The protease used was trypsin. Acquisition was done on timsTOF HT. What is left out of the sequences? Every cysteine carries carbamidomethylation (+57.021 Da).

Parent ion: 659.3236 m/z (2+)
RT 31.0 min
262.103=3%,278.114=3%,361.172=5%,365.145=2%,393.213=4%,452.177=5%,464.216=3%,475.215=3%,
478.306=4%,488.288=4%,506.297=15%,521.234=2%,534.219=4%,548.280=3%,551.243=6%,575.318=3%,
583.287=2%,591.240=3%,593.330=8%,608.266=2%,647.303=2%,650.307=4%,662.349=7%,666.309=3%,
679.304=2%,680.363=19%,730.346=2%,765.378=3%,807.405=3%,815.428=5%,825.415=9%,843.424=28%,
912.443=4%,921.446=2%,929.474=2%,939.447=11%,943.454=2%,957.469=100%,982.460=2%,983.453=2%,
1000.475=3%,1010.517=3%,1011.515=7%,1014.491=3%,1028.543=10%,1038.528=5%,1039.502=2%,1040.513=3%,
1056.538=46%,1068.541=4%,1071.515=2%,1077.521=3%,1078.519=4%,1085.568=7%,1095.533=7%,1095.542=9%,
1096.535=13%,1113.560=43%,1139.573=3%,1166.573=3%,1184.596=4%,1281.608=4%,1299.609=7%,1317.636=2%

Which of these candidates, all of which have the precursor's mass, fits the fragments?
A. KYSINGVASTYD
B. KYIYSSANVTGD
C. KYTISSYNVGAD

C, peptide KYTISSYNVGAD.

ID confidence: 99%
Marked peaks: y3 (262.103), y4 (361.172), y5 (475.215), b3 (393.213), b4 (506.297), b5 (593.330), b6 (680.363), b7 (843.424), b8 (957.469), b9 (1056.538), b10 (1113.560), b11 (1184.596), b4-H2O (488.288), b5-H2O (575.318), b6-H2O (662.349), b7-H2O (825.415), b9-H2O (1038.528), b9-NH3 (1039.502), b10-H2O (1095.542), b10-NH3 (1096.535), b10-H2O 2+ (548.280), a4 (478.306), a7 (815.428), a8 (929.474), a9 (1028.543), a10 (1085.568), p (1317.636), int YN (278.114), int SYN (365.145), int SSYN (452.177), int SYNV (464.216)